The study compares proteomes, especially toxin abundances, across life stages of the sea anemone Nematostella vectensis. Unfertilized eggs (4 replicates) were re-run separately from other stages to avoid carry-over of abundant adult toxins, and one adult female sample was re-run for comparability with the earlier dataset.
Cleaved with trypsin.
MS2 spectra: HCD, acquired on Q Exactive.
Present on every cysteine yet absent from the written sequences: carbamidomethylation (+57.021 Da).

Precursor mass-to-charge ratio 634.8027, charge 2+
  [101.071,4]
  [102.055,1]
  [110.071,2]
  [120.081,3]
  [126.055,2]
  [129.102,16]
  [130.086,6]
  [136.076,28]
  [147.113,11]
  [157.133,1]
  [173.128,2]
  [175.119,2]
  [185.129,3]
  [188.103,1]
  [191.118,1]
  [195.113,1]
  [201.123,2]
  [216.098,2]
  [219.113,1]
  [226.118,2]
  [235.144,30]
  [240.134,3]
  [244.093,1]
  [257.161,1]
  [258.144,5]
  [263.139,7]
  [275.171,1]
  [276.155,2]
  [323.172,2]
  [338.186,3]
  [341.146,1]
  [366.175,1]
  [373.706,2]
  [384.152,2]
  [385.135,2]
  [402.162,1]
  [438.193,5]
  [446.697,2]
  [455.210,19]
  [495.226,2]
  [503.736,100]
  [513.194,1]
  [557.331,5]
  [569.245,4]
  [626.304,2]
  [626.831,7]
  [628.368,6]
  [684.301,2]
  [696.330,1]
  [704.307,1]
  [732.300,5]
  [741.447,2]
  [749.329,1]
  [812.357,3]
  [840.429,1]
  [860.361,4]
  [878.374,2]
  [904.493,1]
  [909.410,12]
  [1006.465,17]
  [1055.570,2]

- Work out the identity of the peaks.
  immonium Q 101.071 | y1-H2O 129.102 | y1-NH3 130.086 | immonium Y 136.076 | y1 147.113 | int. PP 195.113 | int. QD-CO 216.098 | int. PQ 226.118 | a2 235.144 | int. QD 244.093 | y2-H2O 257.161 | y2-NH3 258.144 | b2 263.139 | y2 275.171 | int. PPQ 323.172 | int. PQD 341.146 | y7-NH3++ 446.697 | y7++ 455.210 | y8-NH3++ 495.226 | y8++ 503.736 | y5 684.301 | int. PPQDMY 732.300 | y6 812.357 | y7 909.410 | y8 1006.465

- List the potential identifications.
  YVPPQDMYQK (confidence 0.99)